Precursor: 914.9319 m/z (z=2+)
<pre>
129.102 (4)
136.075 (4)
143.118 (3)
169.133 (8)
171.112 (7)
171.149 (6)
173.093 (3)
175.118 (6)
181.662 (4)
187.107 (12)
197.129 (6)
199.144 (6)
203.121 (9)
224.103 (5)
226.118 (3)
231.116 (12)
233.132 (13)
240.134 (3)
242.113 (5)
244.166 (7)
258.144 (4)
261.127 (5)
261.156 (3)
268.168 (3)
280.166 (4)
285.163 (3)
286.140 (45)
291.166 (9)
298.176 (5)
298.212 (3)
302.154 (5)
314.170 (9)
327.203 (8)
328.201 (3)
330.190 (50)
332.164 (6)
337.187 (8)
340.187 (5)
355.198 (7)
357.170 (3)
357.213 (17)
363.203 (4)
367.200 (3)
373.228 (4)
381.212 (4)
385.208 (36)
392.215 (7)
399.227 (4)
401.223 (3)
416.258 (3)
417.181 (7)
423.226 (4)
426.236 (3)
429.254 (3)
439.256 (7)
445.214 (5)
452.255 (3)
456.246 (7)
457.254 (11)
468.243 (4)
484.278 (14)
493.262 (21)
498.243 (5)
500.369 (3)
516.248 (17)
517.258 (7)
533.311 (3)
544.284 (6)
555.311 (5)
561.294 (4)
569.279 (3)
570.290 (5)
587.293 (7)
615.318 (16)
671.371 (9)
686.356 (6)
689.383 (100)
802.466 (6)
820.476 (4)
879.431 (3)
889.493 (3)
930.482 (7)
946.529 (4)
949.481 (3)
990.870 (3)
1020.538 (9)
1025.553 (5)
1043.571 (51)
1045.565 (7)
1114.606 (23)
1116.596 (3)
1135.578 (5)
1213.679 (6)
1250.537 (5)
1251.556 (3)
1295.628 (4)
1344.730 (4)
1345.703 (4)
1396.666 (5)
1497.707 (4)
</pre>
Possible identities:
  M[Oxidation]IATTC[Carbamidomethyl]DAEQYLAAVR 0.90
Modifications: oxidation on M1 and carbamidomethylation on C6; Chemical formula: C76H125N21O27S2; Calculated monoisotopic mass: 1827.8495 Da; Mass error: -0.1 ppm; Share of listed intensity explained: 11%; Backbone bonds with an ion: 9 of 15; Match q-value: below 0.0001; Species: Mycobacterium tuberculosis; Residues whose order the peaks leave open: M1-I2, A8-E9, Q10-L12, A13-V15
Peak labels:
m/z 516.248: b5-H2O
m/z 233.132: a2
m/z 1020.538: y9
m/z 332.164: b3
m/z 175.118: y1
m/z 197.129: b2-CH4SO
m/z 1135.578: y10
m/z 1396.666: y12
m/z 261.127: b2
m/z 1295.628: y11
m/z 1497.707: y13
m/z 136.075: Imm-Y
m/z 820.476: y7
m/z 416.258: y4
m/z 268.168: b3-CH4SO
m/z 328.201: y3-NH3
Probably mixed in: VADVVMVAPGSIPVTTSGK, charge 2, m/z 914.50; its peaks: b2 171.112, b3 286.140, y3 291.166, b4 385.208, y4 392.215, b5 484.278, y5 493.262, b6 615.318, y7 689.383, y8 802.466, y11 1043.571, y12 1114.606, y13 1213.679, y14 1344.730

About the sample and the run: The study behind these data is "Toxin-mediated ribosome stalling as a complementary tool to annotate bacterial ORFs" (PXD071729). Derived from Mycobacterium tuberculosis H37Rv. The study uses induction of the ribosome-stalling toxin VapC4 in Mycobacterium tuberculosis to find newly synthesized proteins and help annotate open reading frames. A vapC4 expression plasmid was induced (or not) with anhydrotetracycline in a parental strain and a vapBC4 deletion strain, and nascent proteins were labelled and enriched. Protease used: trypsin. MS/MS acquired on Orbitrap Eclipse.